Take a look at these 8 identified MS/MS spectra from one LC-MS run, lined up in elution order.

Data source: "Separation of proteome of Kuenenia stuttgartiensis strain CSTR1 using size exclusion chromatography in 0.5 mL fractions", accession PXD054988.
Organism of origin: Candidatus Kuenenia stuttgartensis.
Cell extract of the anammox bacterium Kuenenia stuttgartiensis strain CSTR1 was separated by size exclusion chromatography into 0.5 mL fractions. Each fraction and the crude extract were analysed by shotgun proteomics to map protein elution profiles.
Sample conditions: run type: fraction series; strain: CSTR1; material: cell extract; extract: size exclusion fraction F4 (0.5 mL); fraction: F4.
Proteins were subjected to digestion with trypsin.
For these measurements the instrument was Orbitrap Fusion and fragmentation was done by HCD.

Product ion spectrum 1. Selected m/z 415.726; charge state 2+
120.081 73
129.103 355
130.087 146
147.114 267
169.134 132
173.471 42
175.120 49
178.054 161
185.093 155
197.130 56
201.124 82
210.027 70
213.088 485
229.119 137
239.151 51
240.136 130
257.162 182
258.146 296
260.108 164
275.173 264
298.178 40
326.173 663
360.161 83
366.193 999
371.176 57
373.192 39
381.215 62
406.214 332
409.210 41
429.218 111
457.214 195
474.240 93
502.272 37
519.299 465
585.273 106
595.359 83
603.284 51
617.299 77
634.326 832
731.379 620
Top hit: VPDLMQK [very high]
Fragment matches:
120.081 73 = unassigned
129.103 355 = y1-H2O
130.087 146 = y1-NH3
147.114 267 = y1
169.134 132 = a2
173.471 42 = unassigned
175.120 49 = unassigned
178.054 161 = unassigned
185.093 155 = internal PD-CO
197.130 56 = b2
201.124 82 = internal DL-CO
210.027 70 = unassigned
213.088 485 = internal PD
229.119 137 = internal DL
239.151 51 = unassigned
240.136 130 = unassigned
257.162 182 = y2-H2O
258.146 296 = y2-NH3
260.108 164 = internal MQ
275.173 264 = y2
298.178 40 = unassigned
326.173 663 = internal PDL
360.161 83 = internal DLM
366.193 999 = y6^2
371.176 57 = unassigned
373.192 39 = internal LMQ
381.215 62 = unassigned
406.214 332 = y3
409.210 41 = unassigned
429.218 111 = unassigned
457.214 195 = internal PDLM
474.240 93 = unassigned
502.272 37 = y4-NH3
519.299 465 = y4
585.273 106 = internal PDLMQ
595.359 83 = unassigned
603.284 51 = unassigned
617.299 77 = y5-NH3
634.326 832 = y5
731.379 620 = y6

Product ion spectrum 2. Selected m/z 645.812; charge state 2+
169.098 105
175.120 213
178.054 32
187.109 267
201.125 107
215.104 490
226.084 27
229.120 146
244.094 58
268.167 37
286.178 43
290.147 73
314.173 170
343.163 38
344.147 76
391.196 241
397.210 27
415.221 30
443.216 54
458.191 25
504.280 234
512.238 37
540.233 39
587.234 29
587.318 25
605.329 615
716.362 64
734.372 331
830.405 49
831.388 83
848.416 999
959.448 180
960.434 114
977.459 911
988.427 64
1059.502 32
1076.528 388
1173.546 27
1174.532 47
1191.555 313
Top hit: VDVENETLTDR [very high]
Fragment matches:
169.098 105 = unassigned
175.120 213 = y1
178.054 32 = unassigned
187.109 267 = a2
201.125 107 = internal VE-CO
215.104 490 = b2
226.084 27 = internal EN-H2O
229.120 146 = internal VE
244.094 58 = internal EN
268.167 37 = unassigned
286.178 43 = a3
290.147 73 = y2
314.173 170 = b3
343.163 38 = internal VEN
344.147 76 = internal DVE
391.196 241 = y3
397.210 27 = unassigned
415.221 30 = a4
443.216 54 = b4
458.191 25 = internal DVEN
504.280 234 = y4
512.238 37 = unassigned
540.233 39 = b5-NH3
587.234 29 = unassigned
587.318 25 = y5-H2O
605.329 615 = y5
716.362 64 = y6-H2O
734.372 331 = y6
830.405 49 = y7-H2O
831.388 83 = y7-NH3
848.416 999 = y7
959.448 180 = y8-H2O
960.434 114 = y8-NH3
977.459 911 = y8
988.427 64 = unassigned
1059.502 32 = y9-NH3
1076.528 388 = y9
1173.546 27 = y10-H2O
1174.532 47 = y10-NH3
1191.555 313 = y10

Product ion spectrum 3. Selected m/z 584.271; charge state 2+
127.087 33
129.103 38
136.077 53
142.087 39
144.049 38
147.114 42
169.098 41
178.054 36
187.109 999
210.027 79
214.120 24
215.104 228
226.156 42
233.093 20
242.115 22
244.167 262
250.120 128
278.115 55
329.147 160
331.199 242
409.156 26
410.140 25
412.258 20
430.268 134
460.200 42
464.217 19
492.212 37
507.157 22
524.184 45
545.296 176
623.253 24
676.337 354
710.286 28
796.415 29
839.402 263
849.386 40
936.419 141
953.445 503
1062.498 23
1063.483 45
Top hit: DVNYMDVSPK [very high]
Fragment matches:
127.087 33 = unassigned
129.103 38 = y1-H2O
136.077 53 = Y immonium
142.087 39 = unassigned
144.049 38 = unassigned
147.114 42 = y1
169.098 41 = unassigned
178.054 36 = unassigned
187.109 999 = a2
210.027 79 = unassigned
214.120 24 = internal VN
215.104 228 = b2
226.156 42 = y2-H2O
233.093 20 = unassigned
242.115 22 = unassigned
244.167 262 = y2
250.120 128 = internal NY-CO
278.115 55 = internal NY
329.147 160 = b3
331.199 242 = y3
409.156 26 = internal NYM
410.140 25 = internal YMD
412.258 20 = y4-H2O
430.268 134 = y4
460.200 42 = unassigned
464.217 19 = a4
492.212 37 = b4
507.157 22 = unassigned
524.184 45 = internal NYMD
545.296 176 = y5
623.253 24 = b5
676.337 354 = y6
710.286 28 = unassigned
796.415 29 = unassigned
839.402 263 = y7
849.386 40 = unassigned
936.419 141 = y8-NH3
953.445 503 = y8
1062.498 23 = unassigned
1063.483 45 = unassigned

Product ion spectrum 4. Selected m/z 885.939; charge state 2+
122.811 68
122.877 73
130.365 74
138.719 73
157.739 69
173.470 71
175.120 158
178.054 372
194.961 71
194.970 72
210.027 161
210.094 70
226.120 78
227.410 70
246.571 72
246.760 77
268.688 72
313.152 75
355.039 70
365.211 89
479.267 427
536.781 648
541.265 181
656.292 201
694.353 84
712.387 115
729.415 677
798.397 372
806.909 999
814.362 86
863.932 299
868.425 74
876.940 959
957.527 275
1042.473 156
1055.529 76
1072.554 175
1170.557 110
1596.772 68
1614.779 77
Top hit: GTPGASIDDIDNLGNRR [high]
Fragment matches:
122.811 68 = unassigned
122.877 73 = unassigned
130.365 74 = unassigned
138.719 73 = unassigned
157.739 69 = unassigned
173.470 71 = unassigned
175.120 158 = y1
178.054 372 = unassigned
194.961 71 = unassigned
194.970 72 = unassigned
210.027 161 = unassigned
210.094 70 = unassigned
226.120 78 = internal PGA
227.410 70 = unassigned
246.571 72 = unassigned
246.760 77 = unassigned
268.688 72 = unassigned
313.152 75 = b4
355.039 70 = unassigned
365.211 89 = unassigned
479.267 427 = y8^2
536.781 648 = y9^2
541.265 181 = internal PGASID
656.292 201 = unassigned
694.353 84 = y12^2
712.387 115 = y6-NH3
729.415 677 = y6
798.397 372 = y15-NH3^2
806.909 999 = y15^2
814.362 86 = b9
863.932 299 = unassigned
868.425 74 = unassigned
876.940 959 = precursor-H2O^2
957.527 275 = y8
1042.473 156 = b11
1055.529 76 = y9-NH3
1072.554 175 = y9
1170.557 110 = y10-NH3
1596.772 68 = b16
1614.779 77 = unassigned

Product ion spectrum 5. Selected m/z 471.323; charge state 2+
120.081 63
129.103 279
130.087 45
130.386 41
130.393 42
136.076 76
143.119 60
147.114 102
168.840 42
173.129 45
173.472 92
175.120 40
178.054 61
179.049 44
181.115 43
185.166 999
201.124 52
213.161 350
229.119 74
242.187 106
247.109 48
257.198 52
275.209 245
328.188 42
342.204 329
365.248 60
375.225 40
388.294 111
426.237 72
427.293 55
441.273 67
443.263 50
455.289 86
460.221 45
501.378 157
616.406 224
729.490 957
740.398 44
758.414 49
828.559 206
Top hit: LVLDIIKK [very high]
Fragment matches:
120.081 63 = unassigned
129.103 279 = y1-H2O
130.087 45 = y1-NH3
130.386 41 = unassigned
130.393 42 = unassigned
136.076 76 = unassigned
143.119 60 = unassigned
147.114 102 = y1
168.840 42 = unassigned
173.129 45 = unassigned
173.472 92 = unassigned
175.120 40 = unassigned
178.054 61 = unassigned
179.049 44 = unassigned
181.115 43 = unassigned
185.166 999 = a2
201.124 52 = internal LD-CO
213.161 350 = b2
229.119 74 = internal LD
242.187 106 = internal IK
247.109 48 = unassigned
257.198 52 = y2-H2O
275.209 245 = y2
328.188 42 = internal VLD
342.204 329 = internal LDI
365.248 60 = y6^2
375.225 40 = unassigned
388.294 111 = y3
426.237 72 = unassigned
427.293 55 = unassigned
441.273 67 = b4
443.263 50 = unassigned
455.289 86 = internal LDII
460.221 45 = unassigned
501.378 157 = y4
616.406 224 = y5
729.490 957 = y6
740.398 44 = unassigned
758.414 49 = unassigned
828.559 206 = y7

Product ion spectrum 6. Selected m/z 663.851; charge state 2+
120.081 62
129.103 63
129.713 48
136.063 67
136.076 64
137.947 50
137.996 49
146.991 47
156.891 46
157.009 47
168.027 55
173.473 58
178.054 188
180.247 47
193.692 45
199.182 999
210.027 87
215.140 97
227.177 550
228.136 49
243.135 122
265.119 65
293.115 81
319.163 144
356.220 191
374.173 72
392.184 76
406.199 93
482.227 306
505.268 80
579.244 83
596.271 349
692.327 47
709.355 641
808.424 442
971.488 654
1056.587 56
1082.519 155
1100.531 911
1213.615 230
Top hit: ILEYVLNYGDK [very high]
Fragment matches:
120.081 62 = unassigned
129.103 63 = y1-H2O
129.713 48 = unassigned
136.063 67 = unassigned
136.076 64 = Y immonium
137.947 50 = unassigned
137.996 49 = unassigned
146.991 47 = unassigned
156.891 46 = unassigned
157.009 47 = unassigned
168.027 55 = unassigned
173.473 58 = unassigned
178.054 188 = unassigned
180.247 47 = unassigned
193.692 45 = unassigned
199.182 999 = a2
210.027 87 = unassigned
215.140 97 = internal LE-CO
227.177 550 = b2
228.136 49 = internal LN
243.135 122 = internal LE
265.119 65 = internal EY-CO
293.115 81 = internal EY
319.163 144 = y3
356.220 191 = b3
374.173 72 = internal EYV-H2O
392.184 76 = internal EYV
406.199 93 = internal LEY
482.227 306 = y4
505.268 80 = internal LEYV
579.244 83 = y5-NH3
596.271 349 = y5
692.327 47 = y6-NH3
709.355 641 = y6
808.424 442 = y7
971.488 654 = y8
1056.587 56 = unassigned
1082.519 155 = y9-H2O
1100.531 911 = y9
1213.615 230 = y10

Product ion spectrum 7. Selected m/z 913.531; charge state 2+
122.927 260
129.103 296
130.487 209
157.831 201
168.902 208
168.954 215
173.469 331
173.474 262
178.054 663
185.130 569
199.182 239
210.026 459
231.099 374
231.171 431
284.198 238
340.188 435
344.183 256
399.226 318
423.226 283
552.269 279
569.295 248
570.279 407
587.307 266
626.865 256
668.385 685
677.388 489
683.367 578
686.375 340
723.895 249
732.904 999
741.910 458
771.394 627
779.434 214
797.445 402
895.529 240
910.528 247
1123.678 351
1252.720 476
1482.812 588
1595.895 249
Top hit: LAVDTSVKVPLETELIV [very high]
Fragment matches:
122.927 260 = unassigned
129.103 296 = unassigned
130.487 209 = unassigned
157.831 201 = unassigned
168.902 208 = unassigned
168.954 215 = unassigned
173.469 331 = unassigned
173.474 262 = unassigned
178.054 663 = unassigned
185.130 569 = b2
199.182 239 = unassigned
210.026 459 = unassigned
231.099 374 = internal ET
231.171 431 = y2
284.198 238 = b3
340.188 435 = internal PLE
344.183 256 = internal LET
399.226 318 = b4
423.226 283 = unassigned
552.269 279 = unassigned
569.295 248 = b6-H2O
570.279 407 = internal PLETE
587.307 266 = b6
626.865 256 = b12^2
668.385 685 = b13-H2O^2
677.388 489 = b13^2
683.367 578 = internal PLETEL
686.375 340 = b7
723.895 249 = unassigned
732.904 999 = b14-H2O^2
741.910 458 = b14^2
771.394 627 = unassigned
779.434 214 = unassigned
797.445 402 = b8-NH3
895.529 240 = b9-H2O
910.528 247 = unassigned
1123.678 351 = b11
1252.720 476 = b12
1482.812 588 = b14
1595.895 249 = b15

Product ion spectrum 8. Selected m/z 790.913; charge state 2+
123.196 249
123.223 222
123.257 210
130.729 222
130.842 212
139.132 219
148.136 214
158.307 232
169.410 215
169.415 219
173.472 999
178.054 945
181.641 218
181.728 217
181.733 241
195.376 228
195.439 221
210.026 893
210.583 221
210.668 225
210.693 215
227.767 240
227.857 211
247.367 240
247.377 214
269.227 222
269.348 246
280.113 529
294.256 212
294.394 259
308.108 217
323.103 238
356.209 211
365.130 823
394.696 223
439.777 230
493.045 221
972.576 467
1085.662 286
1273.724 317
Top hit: C[Carbamidomethyl]FGMLSNLIAVVEK [high]
Fragment matches:
123.196 249 = unassigned
123.223 222 = unassigned
123.257 210 = unassigned
130.729 222 = unassigned
130.842 212 = unassigned
139.132 219 = unassigned
148.136 214 = unassigned
158.307 232 = unassigned
169.410 215 = unassigned
169.415 219 = unassigned
173.472 999 = unassigned
178.054 945 = unassigned
181.641 218 = unassigned
181.728 217 = unassigned
181.733 241 = unassigned
195.376 228 = unassigned
195.439 221 = unassigned
210.026 893 = unassigned
210.583 221 = unassigned
210.668 225 = unassigned
210.693 215 = unassigned
227.767 240 = unassigned
227.857 211 = unassigned
247.367 240 = unassigned
247.377 214 = unassigned
269.227 222 = unassigned
269.348 246 = unassigned
280.113 529 = a2
294.256 212 = unassigned
294.394 259 = unassigned
308.108 217 = b2
323.103 238 = unassigned
356.209 211 = unassigned
365.130 823 = b3
394.696 223 = unassigned
439.777 230 = unassigned
493.045 221 = unassigned
972.576 467 = y9
1085.662 286 = y10
1273.724 317 = y12